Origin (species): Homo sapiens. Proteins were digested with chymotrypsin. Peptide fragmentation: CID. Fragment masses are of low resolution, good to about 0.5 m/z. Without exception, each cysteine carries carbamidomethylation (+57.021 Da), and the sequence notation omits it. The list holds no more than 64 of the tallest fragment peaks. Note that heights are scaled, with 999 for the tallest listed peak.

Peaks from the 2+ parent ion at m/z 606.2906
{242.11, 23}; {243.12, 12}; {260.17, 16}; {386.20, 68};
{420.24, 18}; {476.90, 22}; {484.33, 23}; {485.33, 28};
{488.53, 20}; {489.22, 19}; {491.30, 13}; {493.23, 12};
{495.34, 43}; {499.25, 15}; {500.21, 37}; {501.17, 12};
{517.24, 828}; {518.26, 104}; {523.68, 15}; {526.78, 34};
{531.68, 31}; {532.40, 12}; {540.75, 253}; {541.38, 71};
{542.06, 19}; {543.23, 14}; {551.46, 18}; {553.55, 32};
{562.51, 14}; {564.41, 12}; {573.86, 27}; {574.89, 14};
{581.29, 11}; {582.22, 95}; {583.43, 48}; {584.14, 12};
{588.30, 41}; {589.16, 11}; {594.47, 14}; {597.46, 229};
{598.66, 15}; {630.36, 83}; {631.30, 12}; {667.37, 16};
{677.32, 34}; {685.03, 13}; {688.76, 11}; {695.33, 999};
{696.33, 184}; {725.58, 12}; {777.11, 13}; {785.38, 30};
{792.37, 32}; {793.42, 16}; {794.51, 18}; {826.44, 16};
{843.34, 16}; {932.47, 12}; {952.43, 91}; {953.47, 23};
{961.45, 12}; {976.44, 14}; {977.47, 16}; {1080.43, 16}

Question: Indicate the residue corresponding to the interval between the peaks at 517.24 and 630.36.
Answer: The gap amounts to 113.12; the matching residue is leucine or isoleucine (L/I) at residue mass 113.08.

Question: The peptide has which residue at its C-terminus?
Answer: Leucine or isoleucine (L/I)

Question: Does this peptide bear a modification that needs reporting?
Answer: No reportable modification.

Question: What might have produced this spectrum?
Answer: LHDSELPCQL
Match confidence: secure

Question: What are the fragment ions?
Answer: 242.11 is y2-H2O+, 476.90 is b8++, 500.21 is y4-NH3+, 501.17 is y4-NH3+ M+1, 517.24 is y4+, 518.26 is y4+ M+1, 540.75 is b9++ or y9-H2O++, 582.22 is b5+, 597.46 is prec-H2O++, 630.36 is y5+, 631.30 is y5+ M+1, 677.32 is b6-H2O+, 695.33 is b6+, 696.33 is b6+ M+1, 792.37 is b7+, 793.42 is b7+ M+1, 952.43 is b8+, 953.47 is b8+ M+1

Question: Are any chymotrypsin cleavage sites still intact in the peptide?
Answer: 1, namely after L1.

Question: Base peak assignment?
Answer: m/z 695.33 is identified as b6+, representing the first 6 residues (LHDSEL), charge 1+.

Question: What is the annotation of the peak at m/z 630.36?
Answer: The ion y5+ accounts for m/z 630.36: the last 5 residues (LPCQL), charge 1+.

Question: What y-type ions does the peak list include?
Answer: y4 and y5.